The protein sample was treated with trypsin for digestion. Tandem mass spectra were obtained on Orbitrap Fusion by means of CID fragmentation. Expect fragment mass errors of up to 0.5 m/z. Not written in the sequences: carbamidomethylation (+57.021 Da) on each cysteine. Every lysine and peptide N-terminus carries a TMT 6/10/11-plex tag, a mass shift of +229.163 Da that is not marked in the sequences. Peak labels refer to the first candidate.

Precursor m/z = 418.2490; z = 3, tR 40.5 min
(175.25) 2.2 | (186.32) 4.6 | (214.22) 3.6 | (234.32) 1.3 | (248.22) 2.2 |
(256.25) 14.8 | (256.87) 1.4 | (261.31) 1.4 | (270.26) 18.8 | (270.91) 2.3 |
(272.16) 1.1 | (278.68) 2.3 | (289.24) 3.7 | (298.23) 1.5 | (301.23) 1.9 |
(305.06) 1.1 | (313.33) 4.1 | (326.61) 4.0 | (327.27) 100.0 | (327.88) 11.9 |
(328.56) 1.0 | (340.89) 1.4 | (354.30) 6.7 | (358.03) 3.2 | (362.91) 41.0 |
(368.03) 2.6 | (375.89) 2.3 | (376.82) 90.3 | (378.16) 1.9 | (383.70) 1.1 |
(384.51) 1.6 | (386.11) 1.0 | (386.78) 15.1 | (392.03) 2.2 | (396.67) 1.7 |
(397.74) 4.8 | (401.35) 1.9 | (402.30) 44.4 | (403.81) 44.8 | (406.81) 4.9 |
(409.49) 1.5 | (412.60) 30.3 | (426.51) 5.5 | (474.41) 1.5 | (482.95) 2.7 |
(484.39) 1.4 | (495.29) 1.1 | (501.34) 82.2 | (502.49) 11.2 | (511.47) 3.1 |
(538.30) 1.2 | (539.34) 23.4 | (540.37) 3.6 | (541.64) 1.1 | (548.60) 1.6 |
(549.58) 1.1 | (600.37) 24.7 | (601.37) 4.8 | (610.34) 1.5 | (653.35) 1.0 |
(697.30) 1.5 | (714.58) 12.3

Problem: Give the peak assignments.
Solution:
175.25,y1
270.26,b3^2+
289.24,y2
327.27,b4^2+
376.82,b5^2+
402.30,y3 or b2
412.60,precursor-H2O^3+
482.95,b7^2+
501.34,y4
502.49,y4 isotope
539.34,b3
540.37,b3 isotope
600.37,y5
601.37,y5 isotope
714.58,y6

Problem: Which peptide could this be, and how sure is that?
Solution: ATHNVVLNR
Probability correct: 0.99

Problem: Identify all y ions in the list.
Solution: y1, y2, y4, y5 and y6.

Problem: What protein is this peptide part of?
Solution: Radial spoke head protein 9 homolog (PAPYR_6266, A0ABQ8UFW8), residues 196 to 204.